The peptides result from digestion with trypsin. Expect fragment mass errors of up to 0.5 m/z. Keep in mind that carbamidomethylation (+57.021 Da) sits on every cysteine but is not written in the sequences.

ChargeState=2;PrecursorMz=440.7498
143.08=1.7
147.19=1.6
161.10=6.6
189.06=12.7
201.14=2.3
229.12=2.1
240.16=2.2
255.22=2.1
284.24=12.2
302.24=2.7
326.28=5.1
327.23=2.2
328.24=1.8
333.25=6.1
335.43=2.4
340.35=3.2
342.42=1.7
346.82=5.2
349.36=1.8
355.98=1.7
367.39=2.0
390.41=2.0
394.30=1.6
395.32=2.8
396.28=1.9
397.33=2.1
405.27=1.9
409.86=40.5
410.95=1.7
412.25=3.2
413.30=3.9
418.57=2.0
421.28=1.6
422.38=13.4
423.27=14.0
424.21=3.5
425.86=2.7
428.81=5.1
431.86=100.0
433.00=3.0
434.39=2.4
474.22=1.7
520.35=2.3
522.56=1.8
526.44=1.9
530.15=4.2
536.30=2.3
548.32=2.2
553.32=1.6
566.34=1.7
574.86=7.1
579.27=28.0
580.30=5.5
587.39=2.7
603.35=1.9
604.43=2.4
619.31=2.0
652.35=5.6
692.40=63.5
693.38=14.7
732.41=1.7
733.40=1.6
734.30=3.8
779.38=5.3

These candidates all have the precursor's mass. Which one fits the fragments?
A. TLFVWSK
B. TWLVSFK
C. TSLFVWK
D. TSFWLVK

C
Number of matched b and y ions: 5 for A, 6 for B, 12 for C and 8 for D.

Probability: 0.99
Annotated peaks:
333.25: y2 +WK
579.27: y4 +FV
692.40: y5 +L
779.38: y6 +S
189.06: b2 +TS
302.24: b3 +L
548.32: b5 +FV
734.30: b6 +W
284.24: b3-H2O
530.15: b5-H2O
161.10: a2
431.86: prec-H2O^2+
580.30: y4 iso1
693.38: y5 iso1